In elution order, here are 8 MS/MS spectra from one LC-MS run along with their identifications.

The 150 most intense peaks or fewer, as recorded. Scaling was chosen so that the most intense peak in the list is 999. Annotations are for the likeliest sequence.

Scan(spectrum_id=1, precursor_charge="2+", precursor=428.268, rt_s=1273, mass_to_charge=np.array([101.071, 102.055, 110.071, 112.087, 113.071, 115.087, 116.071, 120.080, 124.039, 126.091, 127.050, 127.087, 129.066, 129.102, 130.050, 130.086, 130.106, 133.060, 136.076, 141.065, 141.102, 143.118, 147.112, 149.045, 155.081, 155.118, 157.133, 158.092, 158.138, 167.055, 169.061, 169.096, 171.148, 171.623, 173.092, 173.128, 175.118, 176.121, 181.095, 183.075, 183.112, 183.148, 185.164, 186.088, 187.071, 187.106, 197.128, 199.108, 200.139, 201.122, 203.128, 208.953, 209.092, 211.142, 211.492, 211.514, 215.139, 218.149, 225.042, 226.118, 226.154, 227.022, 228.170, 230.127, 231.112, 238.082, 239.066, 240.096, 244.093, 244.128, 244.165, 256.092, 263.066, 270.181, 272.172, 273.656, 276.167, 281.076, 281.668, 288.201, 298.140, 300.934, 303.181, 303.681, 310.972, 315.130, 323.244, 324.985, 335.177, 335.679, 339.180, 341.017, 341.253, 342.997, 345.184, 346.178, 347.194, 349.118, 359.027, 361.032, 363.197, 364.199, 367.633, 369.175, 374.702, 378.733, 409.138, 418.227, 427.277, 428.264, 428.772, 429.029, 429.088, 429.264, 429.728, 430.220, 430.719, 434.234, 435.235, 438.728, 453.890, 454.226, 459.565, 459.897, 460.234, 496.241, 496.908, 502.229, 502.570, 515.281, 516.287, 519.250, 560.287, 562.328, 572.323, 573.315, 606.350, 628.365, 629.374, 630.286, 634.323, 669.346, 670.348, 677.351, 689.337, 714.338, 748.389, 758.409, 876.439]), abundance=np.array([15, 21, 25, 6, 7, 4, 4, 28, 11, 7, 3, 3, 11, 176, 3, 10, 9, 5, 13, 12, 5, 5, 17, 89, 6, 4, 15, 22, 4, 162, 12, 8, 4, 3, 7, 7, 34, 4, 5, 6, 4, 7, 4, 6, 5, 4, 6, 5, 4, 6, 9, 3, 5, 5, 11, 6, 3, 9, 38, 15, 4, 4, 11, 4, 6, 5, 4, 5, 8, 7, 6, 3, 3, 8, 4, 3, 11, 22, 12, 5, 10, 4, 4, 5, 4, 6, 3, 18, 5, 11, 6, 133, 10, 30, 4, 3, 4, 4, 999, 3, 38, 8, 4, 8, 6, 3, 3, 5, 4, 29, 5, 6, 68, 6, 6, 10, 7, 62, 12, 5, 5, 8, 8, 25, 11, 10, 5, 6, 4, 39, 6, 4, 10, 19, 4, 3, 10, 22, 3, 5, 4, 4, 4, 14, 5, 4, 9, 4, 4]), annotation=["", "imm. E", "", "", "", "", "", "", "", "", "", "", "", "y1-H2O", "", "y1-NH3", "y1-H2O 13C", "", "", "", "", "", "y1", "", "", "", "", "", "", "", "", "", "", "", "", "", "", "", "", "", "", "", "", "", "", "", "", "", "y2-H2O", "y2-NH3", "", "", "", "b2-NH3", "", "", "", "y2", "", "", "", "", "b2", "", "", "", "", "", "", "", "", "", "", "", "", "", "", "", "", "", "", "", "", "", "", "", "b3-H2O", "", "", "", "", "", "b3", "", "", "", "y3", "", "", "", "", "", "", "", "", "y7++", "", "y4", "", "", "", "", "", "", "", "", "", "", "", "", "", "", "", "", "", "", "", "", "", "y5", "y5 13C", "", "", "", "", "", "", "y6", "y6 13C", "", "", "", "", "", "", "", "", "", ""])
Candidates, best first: {"VKIPAEAK": "90%"}
Calculated monoisotopic mass: 854.5226 Da | Explained intensity: 13% | Residues whose order the peaks leave open: none
Likely co-fragmented peptide: NAEQFKDQADKASTR [z=4] - y1 175.118, b2 186.088, y2 276.167, b3 315.130, y3 363.197, y4 434.234, y5 562.328, y7 748.389

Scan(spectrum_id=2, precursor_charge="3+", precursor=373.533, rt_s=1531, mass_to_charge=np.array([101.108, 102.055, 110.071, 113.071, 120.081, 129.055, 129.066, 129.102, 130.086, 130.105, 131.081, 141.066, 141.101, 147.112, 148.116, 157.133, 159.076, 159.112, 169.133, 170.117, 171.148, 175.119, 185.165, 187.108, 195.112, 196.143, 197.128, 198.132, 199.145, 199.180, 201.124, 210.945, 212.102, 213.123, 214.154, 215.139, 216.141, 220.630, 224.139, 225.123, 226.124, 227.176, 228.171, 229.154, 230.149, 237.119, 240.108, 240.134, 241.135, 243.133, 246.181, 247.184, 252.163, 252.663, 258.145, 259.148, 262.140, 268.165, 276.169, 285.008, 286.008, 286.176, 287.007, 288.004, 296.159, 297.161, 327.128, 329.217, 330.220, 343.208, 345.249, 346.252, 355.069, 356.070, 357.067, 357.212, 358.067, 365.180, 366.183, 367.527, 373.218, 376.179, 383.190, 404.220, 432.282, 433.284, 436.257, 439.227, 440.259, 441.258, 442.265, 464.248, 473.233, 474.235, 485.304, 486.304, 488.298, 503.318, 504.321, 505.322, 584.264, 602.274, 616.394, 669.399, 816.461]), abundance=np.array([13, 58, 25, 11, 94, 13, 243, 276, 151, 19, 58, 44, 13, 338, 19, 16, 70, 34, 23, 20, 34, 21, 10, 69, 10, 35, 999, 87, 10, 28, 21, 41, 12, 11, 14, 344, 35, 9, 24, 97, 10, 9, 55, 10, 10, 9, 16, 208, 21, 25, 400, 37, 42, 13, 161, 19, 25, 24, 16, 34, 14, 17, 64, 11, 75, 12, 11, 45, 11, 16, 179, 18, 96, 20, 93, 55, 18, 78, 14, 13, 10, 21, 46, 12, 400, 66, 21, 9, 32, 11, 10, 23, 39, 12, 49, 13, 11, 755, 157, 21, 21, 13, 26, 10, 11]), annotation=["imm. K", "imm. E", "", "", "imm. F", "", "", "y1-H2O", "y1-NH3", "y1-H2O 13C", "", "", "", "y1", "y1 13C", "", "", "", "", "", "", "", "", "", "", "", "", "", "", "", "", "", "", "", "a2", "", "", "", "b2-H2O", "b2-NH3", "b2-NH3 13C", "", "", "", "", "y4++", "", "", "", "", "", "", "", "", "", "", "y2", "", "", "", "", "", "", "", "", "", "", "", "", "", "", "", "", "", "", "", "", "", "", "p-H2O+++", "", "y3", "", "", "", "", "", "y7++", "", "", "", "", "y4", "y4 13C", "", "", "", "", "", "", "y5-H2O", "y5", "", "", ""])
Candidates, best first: {"QLFKEPNDK": "90%"}
Calculated monoisotopic mass: 1117.5768 Da | Explained intensity: 18% | Residues whose order the peaks leave open: Q1-L2, F3-K4

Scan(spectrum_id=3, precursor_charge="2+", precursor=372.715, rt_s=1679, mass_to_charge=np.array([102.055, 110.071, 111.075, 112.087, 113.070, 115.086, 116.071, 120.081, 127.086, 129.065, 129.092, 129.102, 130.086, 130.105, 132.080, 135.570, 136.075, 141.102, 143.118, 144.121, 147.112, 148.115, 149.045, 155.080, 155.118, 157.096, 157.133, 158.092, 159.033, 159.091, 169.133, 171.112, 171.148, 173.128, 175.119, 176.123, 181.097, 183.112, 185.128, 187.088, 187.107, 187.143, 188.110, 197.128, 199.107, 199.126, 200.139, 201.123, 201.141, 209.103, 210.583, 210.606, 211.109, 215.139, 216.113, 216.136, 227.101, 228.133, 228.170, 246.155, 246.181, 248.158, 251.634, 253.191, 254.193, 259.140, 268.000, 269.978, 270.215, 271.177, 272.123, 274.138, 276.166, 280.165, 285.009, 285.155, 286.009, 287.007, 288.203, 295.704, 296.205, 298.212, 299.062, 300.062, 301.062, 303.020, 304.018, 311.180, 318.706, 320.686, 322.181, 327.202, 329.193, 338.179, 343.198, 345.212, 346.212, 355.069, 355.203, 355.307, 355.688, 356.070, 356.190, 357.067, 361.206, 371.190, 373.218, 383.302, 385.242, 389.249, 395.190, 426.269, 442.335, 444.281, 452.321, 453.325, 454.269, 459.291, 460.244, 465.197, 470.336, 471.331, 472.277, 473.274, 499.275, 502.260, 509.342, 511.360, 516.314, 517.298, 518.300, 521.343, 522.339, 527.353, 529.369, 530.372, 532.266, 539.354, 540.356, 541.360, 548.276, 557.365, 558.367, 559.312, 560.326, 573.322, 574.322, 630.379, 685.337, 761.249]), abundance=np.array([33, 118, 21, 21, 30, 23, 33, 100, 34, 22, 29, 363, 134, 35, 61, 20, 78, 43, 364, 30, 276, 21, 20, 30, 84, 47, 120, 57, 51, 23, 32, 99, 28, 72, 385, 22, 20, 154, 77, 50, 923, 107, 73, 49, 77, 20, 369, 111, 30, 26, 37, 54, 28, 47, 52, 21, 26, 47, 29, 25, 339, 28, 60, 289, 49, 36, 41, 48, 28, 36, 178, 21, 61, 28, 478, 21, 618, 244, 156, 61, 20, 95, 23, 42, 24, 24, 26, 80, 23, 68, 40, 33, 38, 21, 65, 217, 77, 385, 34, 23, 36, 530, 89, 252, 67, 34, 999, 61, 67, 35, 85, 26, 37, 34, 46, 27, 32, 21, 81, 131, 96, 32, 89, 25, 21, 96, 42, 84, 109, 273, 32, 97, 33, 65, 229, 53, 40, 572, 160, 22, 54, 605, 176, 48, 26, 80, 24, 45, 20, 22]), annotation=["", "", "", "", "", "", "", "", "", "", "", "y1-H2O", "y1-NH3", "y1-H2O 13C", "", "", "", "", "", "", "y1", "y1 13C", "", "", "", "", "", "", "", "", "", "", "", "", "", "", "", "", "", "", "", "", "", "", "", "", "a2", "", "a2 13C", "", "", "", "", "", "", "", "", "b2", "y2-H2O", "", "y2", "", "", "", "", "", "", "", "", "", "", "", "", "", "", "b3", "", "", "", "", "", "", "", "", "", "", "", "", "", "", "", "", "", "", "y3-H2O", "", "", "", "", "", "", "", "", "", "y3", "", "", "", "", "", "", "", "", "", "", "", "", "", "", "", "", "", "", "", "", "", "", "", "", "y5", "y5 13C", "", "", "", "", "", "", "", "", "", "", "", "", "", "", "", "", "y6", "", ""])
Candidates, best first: {"NLGVDVK": "90%"}
Calculated monoisotopic mass: 743.4178 Da | Explained intensity: 14% | Residues whose order the peaks leave open: none

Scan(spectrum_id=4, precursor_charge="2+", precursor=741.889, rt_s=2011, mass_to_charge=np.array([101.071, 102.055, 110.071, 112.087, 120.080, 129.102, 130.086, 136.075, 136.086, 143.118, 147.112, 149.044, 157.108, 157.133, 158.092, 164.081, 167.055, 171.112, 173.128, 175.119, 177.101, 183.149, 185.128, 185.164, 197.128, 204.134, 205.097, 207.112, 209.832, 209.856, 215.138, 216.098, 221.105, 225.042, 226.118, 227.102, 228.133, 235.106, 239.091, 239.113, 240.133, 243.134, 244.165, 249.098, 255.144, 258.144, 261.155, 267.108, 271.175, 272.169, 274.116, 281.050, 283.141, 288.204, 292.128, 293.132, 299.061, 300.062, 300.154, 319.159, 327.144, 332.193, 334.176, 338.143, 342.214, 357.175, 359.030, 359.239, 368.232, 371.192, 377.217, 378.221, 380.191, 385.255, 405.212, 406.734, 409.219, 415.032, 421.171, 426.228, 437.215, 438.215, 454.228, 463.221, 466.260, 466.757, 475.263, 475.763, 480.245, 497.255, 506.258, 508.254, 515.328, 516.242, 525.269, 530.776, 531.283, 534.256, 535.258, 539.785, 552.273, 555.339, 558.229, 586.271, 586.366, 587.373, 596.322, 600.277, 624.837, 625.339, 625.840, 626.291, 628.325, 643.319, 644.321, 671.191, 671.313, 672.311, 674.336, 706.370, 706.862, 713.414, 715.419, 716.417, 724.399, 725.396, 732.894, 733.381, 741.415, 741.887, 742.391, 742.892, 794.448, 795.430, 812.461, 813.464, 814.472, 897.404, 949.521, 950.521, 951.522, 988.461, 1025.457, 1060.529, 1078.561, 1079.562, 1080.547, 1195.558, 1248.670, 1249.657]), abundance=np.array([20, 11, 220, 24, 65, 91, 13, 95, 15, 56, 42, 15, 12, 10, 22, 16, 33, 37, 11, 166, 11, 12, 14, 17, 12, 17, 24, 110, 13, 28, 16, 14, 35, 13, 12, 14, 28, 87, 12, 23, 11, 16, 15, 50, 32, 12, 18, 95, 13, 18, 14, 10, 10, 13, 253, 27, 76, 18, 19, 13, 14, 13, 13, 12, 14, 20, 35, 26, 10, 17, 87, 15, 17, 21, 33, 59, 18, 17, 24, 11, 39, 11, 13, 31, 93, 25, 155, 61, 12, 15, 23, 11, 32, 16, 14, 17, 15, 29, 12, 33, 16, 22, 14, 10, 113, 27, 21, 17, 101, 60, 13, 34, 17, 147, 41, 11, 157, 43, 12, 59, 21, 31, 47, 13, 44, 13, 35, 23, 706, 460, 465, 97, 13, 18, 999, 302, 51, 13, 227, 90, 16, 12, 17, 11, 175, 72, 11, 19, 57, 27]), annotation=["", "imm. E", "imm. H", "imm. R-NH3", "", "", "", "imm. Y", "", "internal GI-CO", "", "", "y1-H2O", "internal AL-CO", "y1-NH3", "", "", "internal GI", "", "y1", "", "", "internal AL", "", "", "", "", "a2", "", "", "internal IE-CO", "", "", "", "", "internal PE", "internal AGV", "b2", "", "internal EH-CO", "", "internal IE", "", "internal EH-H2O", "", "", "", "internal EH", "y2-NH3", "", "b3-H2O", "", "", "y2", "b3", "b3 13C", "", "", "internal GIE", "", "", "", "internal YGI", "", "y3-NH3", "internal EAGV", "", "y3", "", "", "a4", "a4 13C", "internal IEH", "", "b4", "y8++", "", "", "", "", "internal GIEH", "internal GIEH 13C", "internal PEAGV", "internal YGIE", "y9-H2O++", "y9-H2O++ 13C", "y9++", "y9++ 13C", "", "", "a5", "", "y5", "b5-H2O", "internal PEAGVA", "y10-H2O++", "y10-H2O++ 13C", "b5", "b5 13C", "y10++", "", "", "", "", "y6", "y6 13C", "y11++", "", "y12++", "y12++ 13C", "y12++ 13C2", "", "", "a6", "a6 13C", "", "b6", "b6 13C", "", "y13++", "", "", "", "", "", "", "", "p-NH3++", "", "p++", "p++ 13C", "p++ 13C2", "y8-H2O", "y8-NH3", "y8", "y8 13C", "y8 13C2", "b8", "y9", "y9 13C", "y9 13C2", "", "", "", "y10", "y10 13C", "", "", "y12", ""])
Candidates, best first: {"AYGIEHPEAGVALR": "99%"}
Calculated monoisotopic mass: 1481.7627 Da | Explained intensity: 74% | Residues whose order the peaks leave open: P7-E8, G10-V11

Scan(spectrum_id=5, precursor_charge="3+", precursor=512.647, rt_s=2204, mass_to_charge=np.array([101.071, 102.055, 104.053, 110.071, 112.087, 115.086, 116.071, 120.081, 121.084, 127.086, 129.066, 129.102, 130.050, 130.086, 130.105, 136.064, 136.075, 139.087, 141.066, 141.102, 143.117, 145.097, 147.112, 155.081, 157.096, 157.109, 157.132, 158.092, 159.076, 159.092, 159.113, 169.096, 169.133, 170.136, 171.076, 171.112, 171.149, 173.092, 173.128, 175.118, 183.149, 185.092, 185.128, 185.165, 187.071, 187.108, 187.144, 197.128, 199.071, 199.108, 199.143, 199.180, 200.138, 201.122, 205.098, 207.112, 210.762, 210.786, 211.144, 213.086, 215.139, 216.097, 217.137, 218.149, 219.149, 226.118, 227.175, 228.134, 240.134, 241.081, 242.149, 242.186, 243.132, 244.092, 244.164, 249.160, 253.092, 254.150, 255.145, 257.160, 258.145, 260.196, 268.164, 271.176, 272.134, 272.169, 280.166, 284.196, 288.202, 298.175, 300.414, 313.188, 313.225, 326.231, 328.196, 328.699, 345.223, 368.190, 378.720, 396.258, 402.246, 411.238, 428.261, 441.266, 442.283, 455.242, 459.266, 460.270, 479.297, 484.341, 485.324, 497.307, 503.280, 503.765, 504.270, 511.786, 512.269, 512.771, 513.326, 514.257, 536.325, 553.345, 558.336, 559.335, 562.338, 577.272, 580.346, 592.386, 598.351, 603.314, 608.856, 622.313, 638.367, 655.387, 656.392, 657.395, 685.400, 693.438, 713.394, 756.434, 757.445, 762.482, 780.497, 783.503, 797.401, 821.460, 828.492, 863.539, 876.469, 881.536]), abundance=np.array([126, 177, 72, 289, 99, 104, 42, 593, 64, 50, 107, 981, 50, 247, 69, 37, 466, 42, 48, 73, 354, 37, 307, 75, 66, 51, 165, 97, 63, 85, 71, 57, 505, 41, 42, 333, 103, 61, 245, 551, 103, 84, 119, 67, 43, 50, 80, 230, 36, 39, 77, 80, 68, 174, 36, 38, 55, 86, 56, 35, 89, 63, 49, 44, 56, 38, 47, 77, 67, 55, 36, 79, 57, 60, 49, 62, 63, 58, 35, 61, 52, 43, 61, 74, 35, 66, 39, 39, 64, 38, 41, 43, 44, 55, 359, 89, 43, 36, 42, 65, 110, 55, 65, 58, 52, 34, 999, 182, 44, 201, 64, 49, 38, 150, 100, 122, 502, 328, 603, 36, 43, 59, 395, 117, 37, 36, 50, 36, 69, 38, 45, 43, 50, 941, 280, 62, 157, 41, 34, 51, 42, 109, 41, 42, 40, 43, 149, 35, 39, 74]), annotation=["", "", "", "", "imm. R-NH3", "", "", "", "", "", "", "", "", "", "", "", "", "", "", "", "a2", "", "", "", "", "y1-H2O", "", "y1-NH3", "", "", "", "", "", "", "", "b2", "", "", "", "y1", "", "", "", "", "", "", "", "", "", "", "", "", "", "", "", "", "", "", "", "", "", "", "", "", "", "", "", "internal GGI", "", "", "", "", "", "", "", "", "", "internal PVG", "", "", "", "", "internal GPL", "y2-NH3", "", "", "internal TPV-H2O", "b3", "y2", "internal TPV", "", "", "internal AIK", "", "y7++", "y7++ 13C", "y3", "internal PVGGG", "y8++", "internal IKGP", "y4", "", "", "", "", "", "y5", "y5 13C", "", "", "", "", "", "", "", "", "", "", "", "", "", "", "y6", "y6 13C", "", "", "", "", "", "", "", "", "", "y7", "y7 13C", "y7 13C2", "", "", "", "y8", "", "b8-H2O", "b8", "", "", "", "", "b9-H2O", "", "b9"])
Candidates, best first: {"VAIKGPLTTPVGGGIR": "99%"}
Calculated monoisotopic mass: 1534.9195 Da | Explained intensity: 33% | Residues whose order the peaks leave open: V1-A2, K4-T8

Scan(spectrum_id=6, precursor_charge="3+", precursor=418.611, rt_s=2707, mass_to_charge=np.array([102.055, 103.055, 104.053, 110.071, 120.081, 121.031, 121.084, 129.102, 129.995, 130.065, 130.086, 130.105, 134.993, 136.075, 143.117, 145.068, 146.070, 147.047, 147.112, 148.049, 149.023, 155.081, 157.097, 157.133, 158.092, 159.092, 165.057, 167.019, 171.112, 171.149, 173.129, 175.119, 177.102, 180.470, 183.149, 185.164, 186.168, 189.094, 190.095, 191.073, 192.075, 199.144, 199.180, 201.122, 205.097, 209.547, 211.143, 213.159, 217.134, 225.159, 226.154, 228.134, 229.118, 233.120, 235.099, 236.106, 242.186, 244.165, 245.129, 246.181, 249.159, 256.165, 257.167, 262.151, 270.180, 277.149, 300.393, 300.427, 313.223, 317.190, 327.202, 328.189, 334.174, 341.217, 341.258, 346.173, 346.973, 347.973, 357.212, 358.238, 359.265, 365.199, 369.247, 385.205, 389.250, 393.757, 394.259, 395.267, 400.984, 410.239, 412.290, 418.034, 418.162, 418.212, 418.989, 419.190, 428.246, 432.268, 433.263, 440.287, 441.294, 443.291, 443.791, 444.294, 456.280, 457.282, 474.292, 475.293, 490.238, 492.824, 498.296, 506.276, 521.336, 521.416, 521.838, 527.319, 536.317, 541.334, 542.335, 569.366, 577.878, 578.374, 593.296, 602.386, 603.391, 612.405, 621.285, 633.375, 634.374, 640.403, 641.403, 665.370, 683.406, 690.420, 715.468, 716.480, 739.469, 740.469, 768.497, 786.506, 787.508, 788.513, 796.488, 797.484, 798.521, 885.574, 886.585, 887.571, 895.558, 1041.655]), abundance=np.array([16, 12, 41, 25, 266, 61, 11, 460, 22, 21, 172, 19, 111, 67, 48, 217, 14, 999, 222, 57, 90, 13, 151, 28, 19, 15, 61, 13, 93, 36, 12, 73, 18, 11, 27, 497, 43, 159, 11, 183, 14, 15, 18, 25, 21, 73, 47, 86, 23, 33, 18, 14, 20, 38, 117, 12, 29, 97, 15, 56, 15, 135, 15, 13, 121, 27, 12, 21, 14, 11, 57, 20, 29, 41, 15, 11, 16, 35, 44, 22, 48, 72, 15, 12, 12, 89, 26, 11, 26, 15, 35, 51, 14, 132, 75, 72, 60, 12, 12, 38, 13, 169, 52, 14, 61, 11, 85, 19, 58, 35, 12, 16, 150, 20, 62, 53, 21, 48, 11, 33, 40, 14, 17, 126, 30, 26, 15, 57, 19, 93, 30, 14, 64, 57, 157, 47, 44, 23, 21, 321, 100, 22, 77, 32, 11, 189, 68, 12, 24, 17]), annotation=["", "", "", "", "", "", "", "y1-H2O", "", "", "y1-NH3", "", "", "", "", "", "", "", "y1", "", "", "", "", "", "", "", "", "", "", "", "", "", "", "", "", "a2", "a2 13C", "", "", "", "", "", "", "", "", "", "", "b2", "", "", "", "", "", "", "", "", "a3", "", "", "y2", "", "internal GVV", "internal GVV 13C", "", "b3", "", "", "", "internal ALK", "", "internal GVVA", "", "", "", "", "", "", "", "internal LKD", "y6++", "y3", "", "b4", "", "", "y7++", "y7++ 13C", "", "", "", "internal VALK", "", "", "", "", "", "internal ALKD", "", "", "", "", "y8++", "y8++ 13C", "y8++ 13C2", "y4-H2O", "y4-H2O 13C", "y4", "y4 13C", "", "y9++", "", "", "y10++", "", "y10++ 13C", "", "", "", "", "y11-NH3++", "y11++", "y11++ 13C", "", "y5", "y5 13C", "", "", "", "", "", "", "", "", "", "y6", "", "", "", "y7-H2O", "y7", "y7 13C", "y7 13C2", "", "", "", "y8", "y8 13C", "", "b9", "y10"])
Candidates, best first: {"VLGVVALKDIVK": "99%"}
Calculated monoisotopic mass: 1252.8119 Da | Explained intensity: 43% | Residues whose order the peaks leave open: none
Likely co-fragmented peptide: RFDAMPFTLR [z=3] - y1 175.119, y3 389.250, b4 490.238, y4 536.317, y5 633.375

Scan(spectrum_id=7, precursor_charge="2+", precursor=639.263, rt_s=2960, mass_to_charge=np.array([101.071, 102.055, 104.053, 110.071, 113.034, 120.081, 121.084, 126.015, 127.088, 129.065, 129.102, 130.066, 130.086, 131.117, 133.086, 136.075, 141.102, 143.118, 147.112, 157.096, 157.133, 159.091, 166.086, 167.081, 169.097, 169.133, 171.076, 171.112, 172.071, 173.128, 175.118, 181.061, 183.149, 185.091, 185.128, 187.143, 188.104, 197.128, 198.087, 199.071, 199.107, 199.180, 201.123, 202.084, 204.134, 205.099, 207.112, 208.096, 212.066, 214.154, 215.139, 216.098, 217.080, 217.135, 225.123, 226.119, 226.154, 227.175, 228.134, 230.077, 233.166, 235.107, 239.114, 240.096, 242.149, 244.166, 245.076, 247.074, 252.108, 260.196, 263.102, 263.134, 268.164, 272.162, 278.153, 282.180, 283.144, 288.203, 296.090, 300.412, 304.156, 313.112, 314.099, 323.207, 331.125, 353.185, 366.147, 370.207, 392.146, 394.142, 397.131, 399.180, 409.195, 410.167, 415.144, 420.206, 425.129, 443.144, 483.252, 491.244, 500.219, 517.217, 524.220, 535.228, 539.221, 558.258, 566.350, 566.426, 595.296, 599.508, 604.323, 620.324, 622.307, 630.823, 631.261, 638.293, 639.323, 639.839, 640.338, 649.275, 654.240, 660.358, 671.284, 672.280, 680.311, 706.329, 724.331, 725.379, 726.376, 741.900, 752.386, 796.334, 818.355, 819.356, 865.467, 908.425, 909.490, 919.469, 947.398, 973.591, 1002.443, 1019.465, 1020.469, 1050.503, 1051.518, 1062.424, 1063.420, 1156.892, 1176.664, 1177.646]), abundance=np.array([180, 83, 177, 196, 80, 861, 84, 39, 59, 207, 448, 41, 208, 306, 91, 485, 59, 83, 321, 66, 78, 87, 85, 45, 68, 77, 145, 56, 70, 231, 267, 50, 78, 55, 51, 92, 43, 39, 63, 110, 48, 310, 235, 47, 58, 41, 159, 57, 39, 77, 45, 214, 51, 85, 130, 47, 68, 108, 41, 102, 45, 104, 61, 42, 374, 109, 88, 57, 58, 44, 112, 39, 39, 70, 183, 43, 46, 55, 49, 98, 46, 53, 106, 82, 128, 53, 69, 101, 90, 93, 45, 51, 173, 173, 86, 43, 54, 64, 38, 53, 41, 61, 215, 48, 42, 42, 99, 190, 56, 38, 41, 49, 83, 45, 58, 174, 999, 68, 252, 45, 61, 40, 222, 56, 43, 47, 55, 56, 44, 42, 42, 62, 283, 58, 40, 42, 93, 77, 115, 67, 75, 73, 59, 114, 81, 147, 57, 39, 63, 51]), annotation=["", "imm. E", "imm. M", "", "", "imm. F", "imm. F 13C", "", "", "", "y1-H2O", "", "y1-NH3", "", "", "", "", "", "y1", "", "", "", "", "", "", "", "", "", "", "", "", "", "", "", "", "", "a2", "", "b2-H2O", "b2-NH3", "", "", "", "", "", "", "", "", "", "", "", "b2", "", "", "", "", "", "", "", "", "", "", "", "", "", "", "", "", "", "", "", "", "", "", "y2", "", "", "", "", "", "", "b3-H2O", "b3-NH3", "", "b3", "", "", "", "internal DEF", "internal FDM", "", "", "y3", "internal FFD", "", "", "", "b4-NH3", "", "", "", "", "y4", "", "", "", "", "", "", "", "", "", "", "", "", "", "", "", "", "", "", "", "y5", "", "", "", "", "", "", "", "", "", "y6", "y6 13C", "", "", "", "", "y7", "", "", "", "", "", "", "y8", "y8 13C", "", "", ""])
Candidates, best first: {"TNDEFFDMMK": "99%"}
Calculated monoisotopic mass: 1276.5104 Da | Explained intensity: 30% | Residues whose order the peaks leave open: T1-N2

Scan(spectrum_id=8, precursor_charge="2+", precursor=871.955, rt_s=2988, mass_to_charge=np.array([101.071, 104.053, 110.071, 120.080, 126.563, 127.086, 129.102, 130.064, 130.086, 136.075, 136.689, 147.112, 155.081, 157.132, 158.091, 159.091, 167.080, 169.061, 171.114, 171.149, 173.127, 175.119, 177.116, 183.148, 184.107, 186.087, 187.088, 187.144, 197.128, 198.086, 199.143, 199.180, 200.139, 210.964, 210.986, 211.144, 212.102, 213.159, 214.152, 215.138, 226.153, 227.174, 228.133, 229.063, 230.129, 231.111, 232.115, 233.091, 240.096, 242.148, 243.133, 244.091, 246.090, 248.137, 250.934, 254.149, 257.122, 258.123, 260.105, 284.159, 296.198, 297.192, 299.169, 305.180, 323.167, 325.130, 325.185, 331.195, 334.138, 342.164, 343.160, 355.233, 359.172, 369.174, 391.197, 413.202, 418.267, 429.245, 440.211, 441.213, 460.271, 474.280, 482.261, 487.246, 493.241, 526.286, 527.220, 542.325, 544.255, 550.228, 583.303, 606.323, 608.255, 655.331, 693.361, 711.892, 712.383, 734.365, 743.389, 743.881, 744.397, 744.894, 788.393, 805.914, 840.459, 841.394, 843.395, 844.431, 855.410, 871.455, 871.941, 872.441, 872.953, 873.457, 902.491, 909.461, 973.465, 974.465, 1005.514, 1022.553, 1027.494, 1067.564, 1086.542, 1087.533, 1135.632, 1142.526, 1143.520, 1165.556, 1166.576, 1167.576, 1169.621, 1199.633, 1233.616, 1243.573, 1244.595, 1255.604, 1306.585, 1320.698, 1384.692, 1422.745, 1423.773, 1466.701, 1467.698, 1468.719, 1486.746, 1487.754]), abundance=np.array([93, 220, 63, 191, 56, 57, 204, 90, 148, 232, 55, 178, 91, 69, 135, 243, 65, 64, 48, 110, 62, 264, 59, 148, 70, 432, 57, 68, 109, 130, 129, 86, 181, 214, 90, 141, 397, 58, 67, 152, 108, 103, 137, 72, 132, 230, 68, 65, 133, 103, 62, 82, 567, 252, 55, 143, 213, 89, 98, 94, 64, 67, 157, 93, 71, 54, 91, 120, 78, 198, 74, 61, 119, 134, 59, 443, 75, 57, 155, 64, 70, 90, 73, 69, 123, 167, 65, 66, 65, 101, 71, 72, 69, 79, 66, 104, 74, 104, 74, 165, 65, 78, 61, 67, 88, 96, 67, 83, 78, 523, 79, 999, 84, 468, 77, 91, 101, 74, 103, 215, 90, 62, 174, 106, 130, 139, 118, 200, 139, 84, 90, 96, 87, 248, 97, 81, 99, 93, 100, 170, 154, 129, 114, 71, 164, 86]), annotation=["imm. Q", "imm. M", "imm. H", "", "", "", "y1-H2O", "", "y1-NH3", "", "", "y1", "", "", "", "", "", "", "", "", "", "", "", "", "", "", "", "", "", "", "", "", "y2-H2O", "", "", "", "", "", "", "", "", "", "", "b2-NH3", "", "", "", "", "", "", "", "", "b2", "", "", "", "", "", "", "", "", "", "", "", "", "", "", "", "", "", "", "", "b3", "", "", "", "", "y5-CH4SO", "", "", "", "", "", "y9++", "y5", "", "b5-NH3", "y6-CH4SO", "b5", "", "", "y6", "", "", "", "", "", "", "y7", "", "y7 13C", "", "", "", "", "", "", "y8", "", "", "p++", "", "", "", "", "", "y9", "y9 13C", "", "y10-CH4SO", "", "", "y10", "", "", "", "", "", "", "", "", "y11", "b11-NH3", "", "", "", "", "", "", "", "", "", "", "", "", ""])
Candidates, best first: {"MNIGQILETHLGM[Oxidation]AAK": "90%"}
Calculated monoisotopic mass: 1741.8855 Da | Explained intensity: 18% | Residues whose order the peaks leave open: M1-N2, G4-Q5, G12-A15

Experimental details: The proteins were cleaved with trypsin. Spectra from Q Exactive HF.